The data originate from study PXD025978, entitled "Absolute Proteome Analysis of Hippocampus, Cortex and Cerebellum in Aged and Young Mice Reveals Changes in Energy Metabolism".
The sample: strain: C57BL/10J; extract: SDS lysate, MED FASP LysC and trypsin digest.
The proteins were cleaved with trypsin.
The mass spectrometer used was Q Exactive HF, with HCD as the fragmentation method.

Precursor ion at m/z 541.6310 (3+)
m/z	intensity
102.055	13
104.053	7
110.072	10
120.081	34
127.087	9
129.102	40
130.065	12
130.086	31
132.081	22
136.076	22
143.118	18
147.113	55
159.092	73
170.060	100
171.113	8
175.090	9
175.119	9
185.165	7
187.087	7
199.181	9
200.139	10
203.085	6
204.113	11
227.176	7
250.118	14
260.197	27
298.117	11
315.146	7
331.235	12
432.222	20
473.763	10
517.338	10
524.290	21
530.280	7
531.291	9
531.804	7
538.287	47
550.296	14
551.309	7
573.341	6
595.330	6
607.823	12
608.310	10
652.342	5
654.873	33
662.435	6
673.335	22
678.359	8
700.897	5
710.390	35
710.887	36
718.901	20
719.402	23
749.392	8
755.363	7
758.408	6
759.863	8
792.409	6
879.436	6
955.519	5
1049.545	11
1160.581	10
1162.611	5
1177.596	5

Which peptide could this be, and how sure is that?
  WQYIRLMDSVALK (very high)

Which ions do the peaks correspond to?
104.053 -> Imm-M, 129.102 -> y1-18, 130.086 -> y1-17, 136.076 -> Imm-Y, 147.113 -> y1, 159.092 -> Imm-W, 260.197 -> y2, 298.117 -> b2-17, 315.146 -> b2, 331.235 -> y3, 517.338 -> y5, 573.341 -> y10^2, 654.873 -> y11^2, 673.335 -> b11-18^2, 710.390 -> y12-17^2, 710.887 -> y12-17^2 13C, 718.901 -> y12^2, 719.402 -> y12^2 13C

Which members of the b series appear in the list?
b2.

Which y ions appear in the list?
y1, y2, y3, y5, y10, y11 and y12.

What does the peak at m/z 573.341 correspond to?
The signal at m/z 573.341 is annotated y10^2: the last 10 residues (IRLMDSVALK), charge 2+.